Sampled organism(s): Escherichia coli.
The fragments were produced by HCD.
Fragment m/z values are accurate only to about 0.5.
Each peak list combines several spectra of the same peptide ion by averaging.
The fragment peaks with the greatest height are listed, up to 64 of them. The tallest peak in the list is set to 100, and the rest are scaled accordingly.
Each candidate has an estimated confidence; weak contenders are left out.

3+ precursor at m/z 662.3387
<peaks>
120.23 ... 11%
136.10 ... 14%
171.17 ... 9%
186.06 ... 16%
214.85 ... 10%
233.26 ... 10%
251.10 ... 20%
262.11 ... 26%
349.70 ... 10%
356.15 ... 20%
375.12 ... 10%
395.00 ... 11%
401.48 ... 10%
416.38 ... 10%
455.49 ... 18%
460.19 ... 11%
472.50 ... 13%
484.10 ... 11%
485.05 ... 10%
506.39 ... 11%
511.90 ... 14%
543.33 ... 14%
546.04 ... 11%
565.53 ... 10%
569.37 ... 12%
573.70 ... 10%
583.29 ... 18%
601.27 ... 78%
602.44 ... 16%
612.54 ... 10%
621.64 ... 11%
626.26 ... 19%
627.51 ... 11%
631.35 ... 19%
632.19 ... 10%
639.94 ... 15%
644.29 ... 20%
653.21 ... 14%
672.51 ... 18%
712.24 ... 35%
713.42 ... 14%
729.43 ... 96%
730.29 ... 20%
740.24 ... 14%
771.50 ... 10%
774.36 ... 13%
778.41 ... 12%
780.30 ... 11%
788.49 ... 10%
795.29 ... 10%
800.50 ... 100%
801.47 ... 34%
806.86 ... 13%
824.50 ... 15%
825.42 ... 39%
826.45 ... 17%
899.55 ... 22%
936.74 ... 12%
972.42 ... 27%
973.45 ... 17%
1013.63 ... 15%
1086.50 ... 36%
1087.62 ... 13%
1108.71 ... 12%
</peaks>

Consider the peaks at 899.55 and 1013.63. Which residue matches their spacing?
Delta = 114.08; match: asparagine (N) (residue mass 114.04).

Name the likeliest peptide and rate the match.
YKADSFIFNVAGAPEEVK
Assignment confidence: firm

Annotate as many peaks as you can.
800.50 is y8, 729.43 is y7, 601.27 is y5, 825.42 is b7, 1086.50 is b9, 712.24 is b6, 801.47 is y8 iso1, 972.42 is b8, 899.55 is y9, 730.29 is y7 iso1, 583.29 is y5-H2O, 672.51 is y6, 973.45 is b8 iso1, 826.45 is b7 iso1, 602.44 is y5 iso1, 1013.63 is y10, 713.42 is b6 iso1, 136.10 is Imm-Y, 1087.62 is b9 iso1, 460.19 is b4-H2O, 120.23 is Imm-F, 375.12 is y3

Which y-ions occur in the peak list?
y3, y5, y6, y7, y8, y9 and y10.